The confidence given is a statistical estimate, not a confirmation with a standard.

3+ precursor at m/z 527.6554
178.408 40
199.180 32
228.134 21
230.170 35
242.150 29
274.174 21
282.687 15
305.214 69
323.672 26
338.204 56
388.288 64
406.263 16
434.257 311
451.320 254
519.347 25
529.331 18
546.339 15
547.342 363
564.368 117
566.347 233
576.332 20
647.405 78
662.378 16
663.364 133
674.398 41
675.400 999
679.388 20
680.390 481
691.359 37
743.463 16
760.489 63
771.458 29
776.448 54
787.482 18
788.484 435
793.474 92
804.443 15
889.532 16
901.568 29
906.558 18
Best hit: [TMTpro]-ELQLLNDK[TMTpro]
Confidence: confident, 99%
Mods: a TMTpro tag on the N-terminus and a TMTpro tag on K8 | Elemental formula: C58[13C]14H123N13[15N]4O21 | Cleavages seen: 7 of 7 | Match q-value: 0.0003 | Taxon: Homo sapiens
Fragment matches:
451.320: y1
566.347: y2
680.390: y3
793.474: y4
906.558: y5
434.257: b1
547.342: b2
675.400: b3
788.484: b4
901.568: b5
662.378: y3-H2O
663.364: y3-NH3
776.448: y4-NH3
889.532: y5-NH3
529.331: b2-H2O
771.458: b4-NH3
406.263: a1
519.347: a2
647.405: a3
760.489: a4
228.134: int LN
242.150: int LQ
305.214: cleaved tag

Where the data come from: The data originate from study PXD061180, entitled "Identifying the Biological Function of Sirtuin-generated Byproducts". Sample from Homo sapiens. Sample details: strain: HCT116; material: cell lysate; extract: soluble fraction after 48-58 °C heat gradient; multiplexed treatments: water control, O-acetyl-ADP-ribose, ADP-ribose, nicotinamide, NAD, AMP (1 mM each). Protease used: trypsin. These are HCD spectra acquired on Orbitrap Fusion Lumos.